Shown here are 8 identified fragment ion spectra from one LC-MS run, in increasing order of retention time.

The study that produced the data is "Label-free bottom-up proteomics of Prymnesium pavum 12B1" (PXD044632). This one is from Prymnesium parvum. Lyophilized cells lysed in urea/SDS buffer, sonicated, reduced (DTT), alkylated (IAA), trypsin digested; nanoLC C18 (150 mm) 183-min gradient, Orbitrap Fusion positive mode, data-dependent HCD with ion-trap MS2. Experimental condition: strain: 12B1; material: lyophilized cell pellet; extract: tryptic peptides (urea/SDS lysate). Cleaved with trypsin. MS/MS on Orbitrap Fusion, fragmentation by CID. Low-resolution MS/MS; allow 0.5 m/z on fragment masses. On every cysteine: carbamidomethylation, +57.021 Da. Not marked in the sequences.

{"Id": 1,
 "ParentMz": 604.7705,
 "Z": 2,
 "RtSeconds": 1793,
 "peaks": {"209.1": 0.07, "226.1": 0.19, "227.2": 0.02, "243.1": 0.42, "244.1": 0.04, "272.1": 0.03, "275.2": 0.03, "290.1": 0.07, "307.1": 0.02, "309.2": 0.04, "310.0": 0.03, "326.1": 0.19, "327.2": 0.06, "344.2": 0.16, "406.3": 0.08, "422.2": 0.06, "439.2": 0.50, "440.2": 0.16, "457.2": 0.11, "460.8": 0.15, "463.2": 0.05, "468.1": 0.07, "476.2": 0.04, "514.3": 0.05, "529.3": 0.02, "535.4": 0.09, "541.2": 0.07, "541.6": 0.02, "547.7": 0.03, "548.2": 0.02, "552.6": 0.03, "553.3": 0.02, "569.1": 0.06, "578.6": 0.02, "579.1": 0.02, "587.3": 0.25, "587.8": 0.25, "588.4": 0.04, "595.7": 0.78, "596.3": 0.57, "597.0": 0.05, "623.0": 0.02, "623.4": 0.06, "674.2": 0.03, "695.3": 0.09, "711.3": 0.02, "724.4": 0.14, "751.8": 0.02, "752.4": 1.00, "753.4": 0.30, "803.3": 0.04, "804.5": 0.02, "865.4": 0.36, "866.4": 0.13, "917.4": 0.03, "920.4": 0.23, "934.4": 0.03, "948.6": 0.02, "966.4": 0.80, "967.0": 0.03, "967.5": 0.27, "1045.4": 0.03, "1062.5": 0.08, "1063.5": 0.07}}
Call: NQTIGCEMQK
Conf.: confident
Marked peaks: b2-NH3 226.1; b2 243.1; y2 275.2; b3-H2O 326.1; b3 344.2; y3 406.3; b4-H2O 439.2; b4 457.2; b5 514.3; y4 535.4; precursor-H2O^2 595.7; b6 674.2; y5 695.3; y6 752.4; y6 13C 753.4; b7 803.3; b7 13C 804.5; y7 865.4; y7 13C 866.4; b8-NH3 917.4; b8 934.4; y8 966.4; b9-NH3 1045.4; b9 1062.5

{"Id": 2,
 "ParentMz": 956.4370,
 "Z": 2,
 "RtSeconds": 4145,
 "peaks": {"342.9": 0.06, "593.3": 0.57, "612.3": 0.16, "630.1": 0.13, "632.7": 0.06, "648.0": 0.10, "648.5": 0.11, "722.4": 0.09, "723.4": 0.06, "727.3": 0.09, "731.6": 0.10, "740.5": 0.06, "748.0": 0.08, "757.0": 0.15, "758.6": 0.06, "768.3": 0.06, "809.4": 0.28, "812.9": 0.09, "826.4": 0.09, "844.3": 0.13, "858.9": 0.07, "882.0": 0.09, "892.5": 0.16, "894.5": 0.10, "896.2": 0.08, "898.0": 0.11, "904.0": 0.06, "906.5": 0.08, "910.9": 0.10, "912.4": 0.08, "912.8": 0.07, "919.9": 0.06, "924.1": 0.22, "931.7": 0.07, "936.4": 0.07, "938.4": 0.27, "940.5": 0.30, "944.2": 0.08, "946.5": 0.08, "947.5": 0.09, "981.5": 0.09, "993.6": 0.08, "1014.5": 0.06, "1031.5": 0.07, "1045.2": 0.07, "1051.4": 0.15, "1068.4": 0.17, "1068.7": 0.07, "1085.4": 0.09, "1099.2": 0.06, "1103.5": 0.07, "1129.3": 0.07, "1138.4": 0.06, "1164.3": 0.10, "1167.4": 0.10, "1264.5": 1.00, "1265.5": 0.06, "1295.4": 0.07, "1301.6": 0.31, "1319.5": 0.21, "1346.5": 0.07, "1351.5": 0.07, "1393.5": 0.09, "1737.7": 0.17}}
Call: LSSSGSEPVQMSEPSSFR
Conf.: confident
Marked peaks: y5 593.3; b7-H2O 630.1; y11^2 632.7; y6 722.4; b8-H2O 727.3; y7 809.4; y15^2 812.9; b9 844.3; y8 940.5; precursor-H2O^2 947.5; y9-NH3 1051.4; y9 1068.4; b11-H2O 1085.4; b11 1103.5; y10 1167.4; y11 1264.5; y11 13C 1265.5; b13-H2O 1301.6; b13 1319.5; y12 1393.5; b17 1737.7

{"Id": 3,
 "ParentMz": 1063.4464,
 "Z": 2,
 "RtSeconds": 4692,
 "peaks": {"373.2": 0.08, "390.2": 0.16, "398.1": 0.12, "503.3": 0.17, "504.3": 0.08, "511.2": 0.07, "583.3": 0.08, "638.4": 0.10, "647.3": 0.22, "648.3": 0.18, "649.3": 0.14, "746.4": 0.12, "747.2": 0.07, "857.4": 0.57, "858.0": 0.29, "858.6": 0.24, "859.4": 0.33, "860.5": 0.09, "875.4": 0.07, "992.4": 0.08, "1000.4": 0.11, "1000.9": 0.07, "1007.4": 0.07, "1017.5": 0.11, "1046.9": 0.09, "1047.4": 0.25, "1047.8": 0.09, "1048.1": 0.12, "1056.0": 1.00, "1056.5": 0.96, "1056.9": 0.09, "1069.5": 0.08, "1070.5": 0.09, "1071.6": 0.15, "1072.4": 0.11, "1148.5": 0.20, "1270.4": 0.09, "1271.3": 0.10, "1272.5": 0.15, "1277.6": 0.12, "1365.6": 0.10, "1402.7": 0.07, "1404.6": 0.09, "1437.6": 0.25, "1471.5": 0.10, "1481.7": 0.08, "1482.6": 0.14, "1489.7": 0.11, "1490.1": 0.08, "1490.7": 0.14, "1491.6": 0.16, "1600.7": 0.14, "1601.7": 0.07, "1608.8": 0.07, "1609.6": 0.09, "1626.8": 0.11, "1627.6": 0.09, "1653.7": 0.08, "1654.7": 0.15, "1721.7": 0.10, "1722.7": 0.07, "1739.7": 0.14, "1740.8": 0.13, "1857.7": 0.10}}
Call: DPVYYSGCDPDPICTNPR
Conf.: fairly confident
Marked peaks: b5 638.4; y5 647.3; y7 857.4; y9 1069.5

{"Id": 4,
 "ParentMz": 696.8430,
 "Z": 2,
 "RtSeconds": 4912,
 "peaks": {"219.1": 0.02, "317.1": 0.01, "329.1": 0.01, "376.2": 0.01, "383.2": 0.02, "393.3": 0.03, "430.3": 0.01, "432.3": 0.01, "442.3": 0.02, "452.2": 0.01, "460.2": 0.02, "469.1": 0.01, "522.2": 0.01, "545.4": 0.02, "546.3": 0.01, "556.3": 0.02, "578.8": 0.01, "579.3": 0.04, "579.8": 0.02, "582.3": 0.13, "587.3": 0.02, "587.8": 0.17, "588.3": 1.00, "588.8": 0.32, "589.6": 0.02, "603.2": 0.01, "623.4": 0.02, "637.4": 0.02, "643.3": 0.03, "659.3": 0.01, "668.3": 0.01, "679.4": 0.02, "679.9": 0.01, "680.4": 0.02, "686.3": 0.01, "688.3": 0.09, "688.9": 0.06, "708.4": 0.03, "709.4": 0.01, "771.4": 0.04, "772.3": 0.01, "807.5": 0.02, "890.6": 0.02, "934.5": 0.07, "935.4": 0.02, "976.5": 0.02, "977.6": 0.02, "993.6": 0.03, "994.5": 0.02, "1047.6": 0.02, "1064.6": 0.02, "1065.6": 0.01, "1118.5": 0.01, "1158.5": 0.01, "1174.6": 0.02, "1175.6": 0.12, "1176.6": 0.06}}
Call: SMPTSCALDLVAK
Conf.: fairly confident
Marked peaks: y11^2 588.3; b11 1175.6; b11 13C 1176.6

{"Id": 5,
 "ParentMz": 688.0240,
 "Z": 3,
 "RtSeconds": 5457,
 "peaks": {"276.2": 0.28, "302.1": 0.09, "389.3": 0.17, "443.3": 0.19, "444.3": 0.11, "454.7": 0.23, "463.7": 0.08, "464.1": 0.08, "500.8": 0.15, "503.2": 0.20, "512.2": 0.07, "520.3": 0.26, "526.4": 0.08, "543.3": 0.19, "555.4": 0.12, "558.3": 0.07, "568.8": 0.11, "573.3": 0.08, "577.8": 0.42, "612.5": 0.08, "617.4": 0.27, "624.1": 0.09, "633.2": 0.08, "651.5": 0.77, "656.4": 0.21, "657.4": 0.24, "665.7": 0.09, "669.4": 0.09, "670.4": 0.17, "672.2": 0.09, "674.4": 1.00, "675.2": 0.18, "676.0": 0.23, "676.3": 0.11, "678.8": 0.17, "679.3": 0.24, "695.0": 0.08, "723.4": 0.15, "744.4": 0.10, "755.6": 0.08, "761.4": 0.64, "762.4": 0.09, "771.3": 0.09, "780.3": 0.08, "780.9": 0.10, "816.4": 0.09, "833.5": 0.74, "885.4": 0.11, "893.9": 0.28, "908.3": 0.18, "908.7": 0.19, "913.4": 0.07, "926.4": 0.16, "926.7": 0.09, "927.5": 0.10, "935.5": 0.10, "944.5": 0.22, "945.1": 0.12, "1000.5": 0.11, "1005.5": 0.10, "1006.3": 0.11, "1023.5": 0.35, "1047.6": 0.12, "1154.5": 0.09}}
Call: M[+15.9949]KPLPLTELDFSGNNLTR
Conf.: confident
Marked peaks: y2 or b2 276.2; y3 389.3; y8^2 or b8-H2O^2 454.7; b8^2 463.7; y4 503.2; y9^2 512.2; b9^2 520.3; a5 555.4; b10^2 577.8; y5 617.4; b11^2 651.5; y6-H2O 656.4; y6-NH3 657.4; y6 674.4; y6 13C 675.2; b12^2 695.0; b13^2 723.4; y7 761.4; y7 13C 762.4; y16^2 or b16^2 893.9; b17-H2O^2 935.5; b17^2 944.5; y9-H2O 1005.5; y9 1023.5

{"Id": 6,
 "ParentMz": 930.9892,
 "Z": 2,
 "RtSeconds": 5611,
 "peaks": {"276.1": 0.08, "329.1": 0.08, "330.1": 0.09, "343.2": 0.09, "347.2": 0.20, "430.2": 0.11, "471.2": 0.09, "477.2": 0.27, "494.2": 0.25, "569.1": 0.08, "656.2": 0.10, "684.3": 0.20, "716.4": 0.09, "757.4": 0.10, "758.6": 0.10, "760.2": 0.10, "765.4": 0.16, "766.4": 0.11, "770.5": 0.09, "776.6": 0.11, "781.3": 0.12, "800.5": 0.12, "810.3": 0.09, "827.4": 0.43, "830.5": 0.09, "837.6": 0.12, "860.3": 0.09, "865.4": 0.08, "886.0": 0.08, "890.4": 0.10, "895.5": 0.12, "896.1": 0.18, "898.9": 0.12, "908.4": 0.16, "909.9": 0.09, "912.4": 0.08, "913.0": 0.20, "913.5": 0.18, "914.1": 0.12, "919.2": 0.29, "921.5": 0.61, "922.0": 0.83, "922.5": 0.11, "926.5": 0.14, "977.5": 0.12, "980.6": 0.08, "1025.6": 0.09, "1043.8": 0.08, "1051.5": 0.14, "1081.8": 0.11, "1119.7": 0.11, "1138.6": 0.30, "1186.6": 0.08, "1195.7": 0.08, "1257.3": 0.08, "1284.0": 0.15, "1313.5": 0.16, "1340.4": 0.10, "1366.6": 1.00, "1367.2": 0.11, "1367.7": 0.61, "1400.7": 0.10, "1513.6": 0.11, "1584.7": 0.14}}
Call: QFSSSSVLVVGNPEAALR
Conf.: fairly confident
Marked peaks: b2 276.1; y4 430.2; y6 656.2; y7 770.5; y8-NH3 810.3; y8 827.4; y9-H2O 908.4; precursor-H2O^2 922.0; y9 926.5; y10 1025.6; y11 1138.6

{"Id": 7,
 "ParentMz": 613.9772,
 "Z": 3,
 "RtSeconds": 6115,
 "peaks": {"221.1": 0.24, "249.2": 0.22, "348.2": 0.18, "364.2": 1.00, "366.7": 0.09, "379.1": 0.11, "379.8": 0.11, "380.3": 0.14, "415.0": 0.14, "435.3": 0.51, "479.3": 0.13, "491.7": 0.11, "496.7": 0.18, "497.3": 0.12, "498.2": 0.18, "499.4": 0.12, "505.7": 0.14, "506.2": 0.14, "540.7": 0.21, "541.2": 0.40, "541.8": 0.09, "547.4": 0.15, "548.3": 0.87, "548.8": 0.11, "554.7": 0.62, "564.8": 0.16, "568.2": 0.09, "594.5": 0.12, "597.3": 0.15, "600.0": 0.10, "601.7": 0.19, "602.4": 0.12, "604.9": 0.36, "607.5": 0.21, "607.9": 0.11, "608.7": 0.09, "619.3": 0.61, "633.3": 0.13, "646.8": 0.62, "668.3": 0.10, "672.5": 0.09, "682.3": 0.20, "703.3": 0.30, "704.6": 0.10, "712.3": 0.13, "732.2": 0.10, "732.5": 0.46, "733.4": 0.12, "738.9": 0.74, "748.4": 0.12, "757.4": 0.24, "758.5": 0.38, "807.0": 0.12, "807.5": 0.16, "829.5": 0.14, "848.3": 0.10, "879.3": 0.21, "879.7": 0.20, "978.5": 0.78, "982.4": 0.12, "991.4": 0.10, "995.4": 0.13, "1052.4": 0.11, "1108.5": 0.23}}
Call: TDIDHAVAGDIIAIAGCK
Conf.: fairly confident
Marked peaks: y3 364.2; y7^2 366.7; y4 435.3; b10^2 498.2; y5 548.3; b11^2 554.7; y12^2 594.5; y6 619.3; b13^2 646.8; b14^2 703.3; y7 732.5; y7 13C 733.4; b15^2 738.9; b16-H2O^2 758.5; b10 995.4; b11 1108.5

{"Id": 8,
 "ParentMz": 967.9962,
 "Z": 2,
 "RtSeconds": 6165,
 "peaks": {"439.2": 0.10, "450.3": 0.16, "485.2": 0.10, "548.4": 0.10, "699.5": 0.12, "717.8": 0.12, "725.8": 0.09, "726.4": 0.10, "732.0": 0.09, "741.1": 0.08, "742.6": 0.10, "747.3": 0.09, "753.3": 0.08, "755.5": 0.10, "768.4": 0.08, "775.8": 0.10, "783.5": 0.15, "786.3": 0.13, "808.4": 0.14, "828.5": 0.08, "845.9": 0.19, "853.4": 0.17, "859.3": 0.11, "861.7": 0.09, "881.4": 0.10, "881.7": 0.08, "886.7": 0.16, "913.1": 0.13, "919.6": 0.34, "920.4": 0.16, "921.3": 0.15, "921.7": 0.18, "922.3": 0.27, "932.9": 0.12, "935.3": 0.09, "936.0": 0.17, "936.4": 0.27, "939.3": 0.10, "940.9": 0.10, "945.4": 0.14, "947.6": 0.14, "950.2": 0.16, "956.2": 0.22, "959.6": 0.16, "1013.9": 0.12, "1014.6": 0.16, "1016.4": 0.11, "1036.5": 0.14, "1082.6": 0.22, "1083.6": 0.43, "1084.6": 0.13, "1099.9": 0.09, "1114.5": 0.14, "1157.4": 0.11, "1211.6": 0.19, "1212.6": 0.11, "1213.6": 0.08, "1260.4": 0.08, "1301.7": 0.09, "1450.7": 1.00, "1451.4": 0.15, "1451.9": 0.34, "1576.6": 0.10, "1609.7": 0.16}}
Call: NVIGTPGFIDPLYTQSGR
Conf.: fairly confident
Marked peaks: b5 485.2; y5 548.4; b8-H2O 768.4; b8 786.3; y16^2 861.7; y8 921.7; b10 1014.6; y9 1036.5; a11 1083.6; y13 1450.7